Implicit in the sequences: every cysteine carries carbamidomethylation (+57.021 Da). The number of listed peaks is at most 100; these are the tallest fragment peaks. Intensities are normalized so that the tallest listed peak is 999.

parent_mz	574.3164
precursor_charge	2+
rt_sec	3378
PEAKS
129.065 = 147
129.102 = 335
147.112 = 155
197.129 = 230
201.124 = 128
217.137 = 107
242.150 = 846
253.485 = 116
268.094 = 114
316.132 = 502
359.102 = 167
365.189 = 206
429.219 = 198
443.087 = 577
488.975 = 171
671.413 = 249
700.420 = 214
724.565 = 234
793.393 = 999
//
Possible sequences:
- GALLPSMIMSK (0.99)
Mods: none
Formula: C50H90N12O14S2
Monoisotopic mass: 1146.6141 Da
Share of listed intensity explained: 56%
Backbone bonds with an ion: 5 of 10
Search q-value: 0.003
Assignments: 147.112 (y1 +K), 365.189 (y3 +MS), 793.393 (y7), 129.065 (b2 +GA), 242.150 (b3 +L), 129.102 (y1-H2O), 316.132 (int PSM)

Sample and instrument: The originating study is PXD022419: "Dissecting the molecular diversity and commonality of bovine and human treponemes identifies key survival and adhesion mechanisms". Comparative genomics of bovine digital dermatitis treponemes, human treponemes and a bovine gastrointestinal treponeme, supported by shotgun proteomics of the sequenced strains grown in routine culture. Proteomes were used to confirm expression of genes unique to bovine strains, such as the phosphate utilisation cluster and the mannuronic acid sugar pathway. Recorded for this sample: material: cell pellet. Protease for the digest: trypsin. The peptides were measured on Q Exactive.